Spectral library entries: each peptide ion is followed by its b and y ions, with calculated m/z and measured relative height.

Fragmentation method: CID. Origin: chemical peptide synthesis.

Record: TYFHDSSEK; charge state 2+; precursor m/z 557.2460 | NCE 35
1012.437|11 "y8"
967.379|99 "b8"
849.374|999 "y7"
838.337|17 "b7"
751.305|22 "b6"
702.305|535 "y6"
664.273|151 "b5"
565.246|190 "y5"
549.246|66 "b4"
506.722|191 "y8^2"
484.193|2 "b8^2"
450.219|192 "y4"
425.190|815 "y7^2"
412.187|45 "b3"
376.156|1 "b6^2"
363.187|21 "y3"
351.656|88 "y6^2"
332.640|1 "b5^2"
283.127|5 "y5^2"
276.155|9 "y2"
265.118|206 "b2"

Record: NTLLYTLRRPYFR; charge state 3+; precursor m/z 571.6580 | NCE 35
1228.716|4 "b10"
1131.663|3 "b9"
1108.637|3 "y8"
1007.590|2 "y7"
975.562|50 "b8"
894.506|10 "y6"
819.461|12 "b7"
799.962|103 "y12^2"
769.928|355 "b12^2"
749.438|999 "y11^2"
738.405|44 "y5"
706.377|28 "b6"
696.393|40 "b11^2"
692.896|779 "y10^2"
636.354|493 "y9^2"
614.862|207 "b10^2"
605.329|107 "b5"
582.303|613 "y4"
566.335|926 "b9^2"
504.299|51 "y7^2"
488.285|18 "b8^2"
485.251|200 "y3"
442.266|68 "b4"
369.706|124 "y5^2"
329.182|164 "b3"
322.187|32 "y2"
291.655|10 "y4^2"
243.129|39 "y3^2"
216.098|209 "b2"
175.119|204 "y1"

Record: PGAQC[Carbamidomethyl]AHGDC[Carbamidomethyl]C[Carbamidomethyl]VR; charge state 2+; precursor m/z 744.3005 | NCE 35
1390.541|4 "y12"
1333.519|7 "y11"
1313.482|122 "b12"
1262.482|32 "y10"
1214.414|31 "b11"
1134.424|340 "y9"
1054.383|30 "b10"
974.393|405 "y8"
903.356|757 "y7"
894.352|642 "b9"
779.325|90 "b8"
766.297|899 "y6"
722.304|529 "b7"
709.276|150 "y5"
695.774|376 "y12^2"
667.263|363 "y11^2"
657.245|27 "b12^2"
631.745|57 "y10^2"
607.710|39 "b11^2"
594.249|999 "y4"
585.245|105 "b6"
567.716|72 "y9^2"
527.695|9 "b10^2"
514.208|73 "b5"
487.700|3 "y8^2"
452.182|41 "y7^2"
447.680|3 "b9^2"
434.218|46 "y3"
354.177|126 "b4"
274.187|17 "y2"
226.119|35 "b3"

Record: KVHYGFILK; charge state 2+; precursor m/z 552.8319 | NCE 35
976.561|214 "y8"
958.551|286 "b8"
877.493|494 "y7"
845.467|196 "b7"
740.434|381 "y6"
732.383|78 "b6"
585.314|15 "b5"
577.371|177 "y5"
528.293|78 "b4"
520.349|125 "y4"
488.784|434 "y8^2"
479.779|107 "b8^2"
439.250|999 "y7^2"
423.237|63 "b7^2"
373.281|27 "y3"
370.721|1 "y6^2"
365.230|82 "b3"
293.161|2 "b5^2"
289.189|3 "y5^2"
260.197|87 "y2"
228.171|58 "b2"

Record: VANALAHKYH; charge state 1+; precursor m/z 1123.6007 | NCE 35
1024.532|6 "y9"
968.531|801 "b9"
953.495|51 "y8"
839.452|40 "y7"
805.468|999 "b8"
768.415|25 "y6"
677.373|448 "b7"
655.331|87 "y5"
584.294|145 "y4"
540.314|23 "b6"
469.277|9 "b5"
447.235|38 "y3"
356.193|4 "b4"
319.140|4 "y2"

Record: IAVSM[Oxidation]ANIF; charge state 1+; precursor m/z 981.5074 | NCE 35
868.423|7 "y8"
816.428|999 "b8"
797.386|83 "y7"
703.344|273 "b7"
698.318|108 "y6"
611.286|56 "y5"
589.301|61 "b6"
518.264|42 "b5"
464.250|10 "y4"
393.213|3 "y3"
284.197|4 "b3"
279.170|2 "y2"

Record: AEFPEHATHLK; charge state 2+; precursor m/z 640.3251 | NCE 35
1208.606|1 "y10"
1133.537|67 "b10"
1079.563|52 "y9"
1020.453|47 "b9"
932.495|372 "y8"
883.394|32 "b8"
835.442|41 "y7"
782.347|40 "b7"
711.310|26 "b6"
706.399|93 "y6"
604.807|39 "y10^2"
574.251|28 "b5"
569.341|56 "y5"
567.272|88 "b10^2"
540.285|999 "y9^2"
510.730|56 "b9^2"
498.303|55 "y4"
466.751|442 "y8^2"
445.208|10 "b4"
442.201|3 "b8^2"
418.225|14 "y7^2"
397.256|26 "y3"
391.677|1 "b7^2"
356.158|8 "b6^2"
353.703|28 "y6^2"
348.155|32 "b3"
285.174|1 "y5^2"
260.197|21 "y2"
201.087|37 "b2"